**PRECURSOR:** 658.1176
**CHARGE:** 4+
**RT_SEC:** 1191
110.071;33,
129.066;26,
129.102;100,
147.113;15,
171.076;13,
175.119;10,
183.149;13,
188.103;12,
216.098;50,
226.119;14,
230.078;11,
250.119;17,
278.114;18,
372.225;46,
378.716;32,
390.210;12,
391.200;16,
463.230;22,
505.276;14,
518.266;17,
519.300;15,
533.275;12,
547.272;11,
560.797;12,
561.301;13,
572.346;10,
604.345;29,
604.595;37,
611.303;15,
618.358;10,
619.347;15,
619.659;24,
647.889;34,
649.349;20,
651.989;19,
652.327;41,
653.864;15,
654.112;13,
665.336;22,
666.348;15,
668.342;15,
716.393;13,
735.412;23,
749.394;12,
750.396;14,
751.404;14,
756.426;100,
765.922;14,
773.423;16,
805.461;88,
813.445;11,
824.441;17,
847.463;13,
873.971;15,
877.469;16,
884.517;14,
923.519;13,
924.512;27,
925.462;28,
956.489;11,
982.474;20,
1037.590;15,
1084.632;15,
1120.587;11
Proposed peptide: TNPLHKWKDSQPLTVKPSSLPQK (confidence 99%)
Mods: none | Chemical formula: C119H193N33O34 | Calculated mass: 2628.4388 Da | Intensity explained: 53% | Bond coverage: 11 of 22 | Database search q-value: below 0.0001 | Residues whose order the peaks leave open: T1-N2, P3-L4, H5-W7, K8-D9, S10-Q11, P12-L13, T14-V15, P17-S18, S19-L20, P21-Q22
Peaks accounted for: 147.11 is y(1), 372.23 is y(3), 572.35 is y(5), 756.43 is y(7), 378.72 is y(7)(2+), 884.52 is y(8), 1084.63 is y(10), 647.89 is y(12)(2+), 735.41 is y(19)(3+), 805.46 is y(21)(3+), 604.35 is y(21)(4+), 216.10 is b(2), 877.47 is b(7), 1120.59 is b(9), 560.80 is b(9)(2+), 668.34 is b(11)(2+), 773.42 is b(13)(2+), 129.10 is y(1)-18, 188.10 is a(2), 653.86 is p-17(4+), 110.07 is immonium H, 561.30 is b(9)(2+) isotope, 604.60 is y(21)(4+) isotope, 654.11 is p-17(4+) isotope

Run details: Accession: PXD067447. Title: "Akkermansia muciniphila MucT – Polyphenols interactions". The sample under study is from Akkermansia muciniphila ATCC BAA-835. Conditions of this sample: strain: MucT (ATCC BAA-835); material: cells; medium: basal medium; treatment: vehicle control; time: 21 h. Digestion of the proteins employed trypsin. Instrument used: Orbitrap Exploris 480. Fragmentation used: HCD.